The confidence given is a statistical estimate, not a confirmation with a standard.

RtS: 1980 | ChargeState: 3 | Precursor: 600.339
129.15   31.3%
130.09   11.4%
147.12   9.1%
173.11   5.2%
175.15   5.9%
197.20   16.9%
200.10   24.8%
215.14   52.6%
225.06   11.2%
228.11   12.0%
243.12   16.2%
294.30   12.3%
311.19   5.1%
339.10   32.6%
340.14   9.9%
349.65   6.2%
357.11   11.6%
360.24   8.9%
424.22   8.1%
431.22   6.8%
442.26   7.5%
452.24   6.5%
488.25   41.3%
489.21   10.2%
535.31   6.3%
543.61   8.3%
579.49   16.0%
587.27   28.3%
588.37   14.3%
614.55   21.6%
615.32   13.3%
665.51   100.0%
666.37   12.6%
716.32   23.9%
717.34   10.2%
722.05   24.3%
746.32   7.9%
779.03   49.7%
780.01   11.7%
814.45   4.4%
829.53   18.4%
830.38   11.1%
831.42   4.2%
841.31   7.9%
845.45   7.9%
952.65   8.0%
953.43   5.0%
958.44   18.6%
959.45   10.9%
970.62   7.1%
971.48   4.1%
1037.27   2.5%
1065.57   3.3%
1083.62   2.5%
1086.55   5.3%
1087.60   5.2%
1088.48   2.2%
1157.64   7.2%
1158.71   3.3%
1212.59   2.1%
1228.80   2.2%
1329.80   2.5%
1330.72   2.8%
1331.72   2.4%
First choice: ELNITAAKEIEVGAGRK, 0.99
Theoretical neutral mass: 1797.9949 Da
Share of listed intensity explained: 74%
Observed mass: 1797.995 Da
Residues whose order the peaks leave open: E1-L2, T5-A6, G15-R16
Explained peaks:
  129.15 y1-18
  147.12 y1
  215.14 a2
  225.06 b2-18
  243.12 b2
  294.30 y6^2+
  339.10 b3-18
  357.11 b3
  360.24 y3
  431.22 y4
  442.26 a4
  452.24 b4-18
  488.25 y5
  489.21 y5 iso1
  543.61 y10^2+
  579.49 y11^2+
  587.27 y6
  588.37 y6 iso1
  665.51 y13^2+
  716.32 y7
  717.34 y7 iso1
  722.05 y14^2+
  779.03 y15^2+
  829.53 y8
  830.38 y8 iso1
  841.31 b8
  958.44 y9
  959.45 y9 iso1
  970.62 b9
  971.48 b9 iso1
  1065.57 b10-18
  1083.62 b10
  1086.55 y10
  1157.64 y11
  1158.71 y11 iso1
  1212.59 b11
  1329.80 y13

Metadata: The sample derives from Xenopus laevis. Conditions of this sample: material: egg extract; extract: biotinylated H3.3 N-terminal tail peptide pull-down, streptavidin beads. Digest: trypsin. Instrument and fragmentation method: Orbitrap Fusion, HCD. MS2 resolution: low (0.5 m/z tolerance).